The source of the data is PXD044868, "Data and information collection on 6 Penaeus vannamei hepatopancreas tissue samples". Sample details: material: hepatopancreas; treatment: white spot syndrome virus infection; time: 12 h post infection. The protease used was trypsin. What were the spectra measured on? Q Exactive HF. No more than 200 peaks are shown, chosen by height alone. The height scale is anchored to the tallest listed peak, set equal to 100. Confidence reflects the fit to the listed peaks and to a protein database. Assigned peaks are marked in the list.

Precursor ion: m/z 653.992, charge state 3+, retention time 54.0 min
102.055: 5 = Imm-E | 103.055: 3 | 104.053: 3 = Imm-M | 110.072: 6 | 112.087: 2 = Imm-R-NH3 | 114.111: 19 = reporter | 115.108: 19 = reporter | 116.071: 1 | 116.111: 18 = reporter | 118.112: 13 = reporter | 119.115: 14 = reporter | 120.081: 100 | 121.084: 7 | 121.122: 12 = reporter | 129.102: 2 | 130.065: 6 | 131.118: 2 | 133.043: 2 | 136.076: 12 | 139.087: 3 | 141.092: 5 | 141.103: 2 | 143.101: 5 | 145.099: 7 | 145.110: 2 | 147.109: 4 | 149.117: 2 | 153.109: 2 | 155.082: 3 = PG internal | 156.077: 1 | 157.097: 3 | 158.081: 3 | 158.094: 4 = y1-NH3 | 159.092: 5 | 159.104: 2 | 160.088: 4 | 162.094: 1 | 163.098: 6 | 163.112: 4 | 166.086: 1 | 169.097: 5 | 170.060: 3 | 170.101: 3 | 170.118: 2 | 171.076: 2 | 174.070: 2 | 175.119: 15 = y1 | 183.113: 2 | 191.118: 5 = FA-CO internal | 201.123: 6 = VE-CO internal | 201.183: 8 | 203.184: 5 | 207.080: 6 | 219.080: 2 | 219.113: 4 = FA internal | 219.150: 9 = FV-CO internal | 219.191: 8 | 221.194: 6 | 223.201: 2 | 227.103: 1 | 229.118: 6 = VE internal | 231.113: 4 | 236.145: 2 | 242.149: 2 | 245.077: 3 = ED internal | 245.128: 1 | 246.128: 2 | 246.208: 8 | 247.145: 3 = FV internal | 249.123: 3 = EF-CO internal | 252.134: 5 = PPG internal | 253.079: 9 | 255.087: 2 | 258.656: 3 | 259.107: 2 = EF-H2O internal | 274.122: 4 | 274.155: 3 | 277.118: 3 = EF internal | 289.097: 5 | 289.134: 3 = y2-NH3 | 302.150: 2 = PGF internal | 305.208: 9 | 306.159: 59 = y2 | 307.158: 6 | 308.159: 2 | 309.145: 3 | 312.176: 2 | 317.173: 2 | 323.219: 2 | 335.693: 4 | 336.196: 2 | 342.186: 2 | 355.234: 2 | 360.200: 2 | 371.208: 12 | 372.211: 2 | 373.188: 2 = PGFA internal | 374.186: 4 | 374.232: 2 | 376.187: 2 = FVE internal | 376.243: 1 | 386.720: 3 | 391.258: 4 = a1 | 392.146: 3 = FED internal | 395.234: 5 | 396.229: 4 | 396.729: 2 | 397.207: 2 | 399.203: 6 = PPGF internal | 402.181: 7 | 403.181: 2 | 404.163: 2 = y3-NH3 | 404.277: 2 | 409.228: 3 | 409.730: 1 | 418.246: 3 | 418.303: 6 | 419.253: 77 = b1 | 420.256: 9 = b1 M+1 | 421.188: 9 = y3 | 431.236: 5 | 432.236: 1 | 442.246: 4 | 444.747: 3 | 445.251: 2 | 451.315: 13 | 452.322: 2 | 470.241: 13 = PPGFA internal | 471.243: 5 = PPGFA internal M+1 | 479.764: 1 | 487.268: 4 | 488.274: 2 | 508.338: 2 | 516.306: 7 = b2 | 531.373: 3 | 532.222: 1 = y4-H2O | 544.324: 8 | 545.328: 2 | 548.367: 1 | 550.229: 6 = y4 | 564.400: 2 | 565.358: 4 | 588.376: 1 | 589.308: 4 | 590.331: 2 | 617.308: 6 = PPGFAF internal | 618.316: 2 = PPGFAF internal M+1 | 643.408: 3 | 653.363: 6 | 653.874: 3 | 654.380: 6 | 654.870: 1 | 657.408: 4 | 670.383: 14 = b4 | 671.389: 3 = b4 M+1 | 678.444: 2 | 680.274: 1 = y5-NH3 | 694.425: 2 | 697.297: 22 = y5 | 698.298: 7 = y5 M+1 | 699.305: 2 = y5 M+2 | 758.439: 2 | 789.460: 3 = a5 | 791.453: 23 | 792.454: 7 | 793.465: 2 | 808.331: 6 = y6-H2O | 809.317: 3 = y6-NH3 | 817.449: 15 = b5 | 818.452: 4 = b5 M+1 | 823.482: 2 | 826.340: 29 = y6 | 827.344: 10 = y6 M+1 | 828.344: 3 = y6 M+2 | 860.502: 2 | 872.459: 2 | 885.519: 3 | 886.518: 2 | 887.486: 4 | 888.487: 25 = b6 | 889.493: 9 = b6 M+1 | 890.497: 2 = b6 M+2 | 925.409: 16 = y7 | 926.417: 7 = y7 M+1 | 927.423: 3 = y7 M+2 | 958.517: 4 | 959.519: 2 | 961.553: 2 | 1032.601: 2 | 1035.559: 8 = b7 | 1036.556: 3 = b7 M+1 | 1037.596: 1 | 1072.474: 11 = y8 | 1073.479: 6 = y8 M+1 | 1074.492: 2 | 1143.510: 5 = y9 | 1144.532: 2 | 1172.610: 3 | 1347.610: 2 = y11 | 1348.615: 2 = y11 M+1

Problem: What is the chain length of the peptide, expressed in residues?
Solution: It has 14 residues.

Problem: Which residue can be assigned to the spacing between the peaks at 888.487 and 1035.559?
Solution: The step is 147.072; phenylalanine (F) has residue mass 147.068 and matches it.

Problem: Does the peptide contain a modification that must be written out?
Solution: Yes - an iTRAQ 8-plex tag on the N-terminus.

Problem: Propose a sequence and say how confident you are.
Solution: [iTRAQ8plex]-NPPGFAFVEFEDMR (confident)

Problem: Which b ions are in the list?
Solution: b1, b2, b4, b5, b6 and b7.

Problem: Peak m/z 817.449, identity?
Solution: The peak at m/z 817.449 comes from b5, that is, the first 5 residues (NPPGF), charge 1+.